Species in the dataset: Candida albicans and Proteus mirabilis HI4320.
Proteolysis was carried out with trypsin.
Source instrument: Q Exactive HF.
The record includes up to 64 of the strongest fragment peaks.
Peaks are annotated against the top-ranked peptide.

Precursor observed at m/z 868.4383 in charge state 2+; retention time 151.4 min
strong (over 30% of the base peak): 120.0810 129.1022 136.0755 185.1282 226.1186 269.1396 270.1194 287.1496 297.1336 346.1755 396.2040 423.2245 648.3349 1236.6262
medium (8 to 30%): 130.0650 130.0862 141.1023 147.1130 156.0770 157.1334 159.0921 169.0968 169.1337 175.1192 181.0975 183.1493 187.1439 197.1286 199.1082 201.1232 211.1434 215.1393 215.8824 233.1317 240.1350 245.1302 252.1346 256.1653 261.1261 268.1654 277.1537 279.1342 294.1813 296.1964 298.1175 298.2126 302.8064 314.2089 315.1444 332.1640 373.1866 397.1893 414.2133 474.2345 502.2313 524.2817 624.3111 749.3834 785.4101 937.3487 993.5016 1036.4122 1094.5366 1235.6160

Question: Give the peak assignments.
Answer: y1 147.1130, y3 423.2245, y5 648.3349, y6 749.3834, y8 993.5016, b2 315.1444, b3 414.2133, y1-H2O 129.1022, y1-NH3 130.0862, b2-H2O 297.1336, b2-NH3 298.1175, b3-H2O 396.2040, b3-NH3 397.1893, b5-H2O 624.3111, a2 287.1496, internal TPF 346.1755, internal PQF 373.1866, internal FTPQ 474.2345, internal PQFE 502.2313, F immonium 120.0810, W immonium 159.0921

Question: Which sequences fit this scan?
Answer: QWVIDTPFTPQFEK (high, 98%)

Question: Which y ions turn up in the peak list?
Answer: y1, y3, y5, y6 and y8.

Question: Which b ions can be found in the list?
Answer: b2 and b3.

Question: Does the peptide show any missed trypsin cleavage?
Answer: No, none.

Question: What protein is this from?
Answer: Phosphoenolpyruvate synthase (ppsA, B4EX56, Proteus mirabilis), residues 94 to 107.